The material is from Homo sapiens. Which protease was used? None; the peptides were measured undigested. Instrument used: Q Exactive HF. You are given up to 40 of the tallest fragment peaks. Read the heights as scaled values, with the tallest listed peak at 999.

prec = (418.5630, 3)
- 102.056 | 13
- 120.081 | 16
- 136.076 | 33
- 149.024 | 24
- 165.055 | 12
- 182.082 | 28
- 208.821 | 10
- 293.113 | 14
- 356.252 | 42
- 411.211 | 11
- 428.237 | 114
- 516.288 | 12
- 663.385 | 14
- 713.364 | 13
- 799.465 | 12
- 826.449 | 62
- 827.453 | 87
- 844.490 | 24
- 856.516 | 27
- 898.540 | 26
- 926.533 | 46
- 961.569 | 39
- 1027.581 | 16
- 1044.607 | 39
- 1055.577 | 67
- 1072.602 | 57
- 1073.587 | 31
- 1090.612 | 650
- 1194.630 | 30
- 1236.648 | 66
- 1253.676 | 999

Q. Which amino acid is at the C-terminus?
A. Tyrosine, Y.

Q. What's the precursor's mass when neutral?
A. 1252.667 Da, which is the difference m/z − 1.00728 multiplied by 3.

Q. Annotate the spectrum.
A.
y1+ +Y	182.08
y5+	713.36
y6+ +L	826.45
b3+ +RRD	428.24
b6+ +LFR	844.49
b8+ +VE	1072.60
y2-H2O+	293.11
b3-NH3+	411.21
b7-NH3+	926.53
b8-NH3+	1055.58
a8+	1044.61
precursor+	1253.68
imm E	102.06
imm F	120.08
imm Y	136.08

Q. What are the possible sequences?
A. RRDLFRVEY
Confidence: 99%

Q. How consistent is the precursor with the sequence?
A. The deviation from the calculated m/z of 418.5632 is -0.4 ppm.

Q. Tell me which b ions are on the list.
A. b3, b6 and b8.

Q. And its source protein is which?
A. Coagulation factor XIII A chain (F13A1, P00488), residues 96 to 104.

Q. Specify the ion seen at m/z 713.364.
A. The m/z 713.364 peak is y5+, meaning the last 5 residues (FRVEY), charge 1+.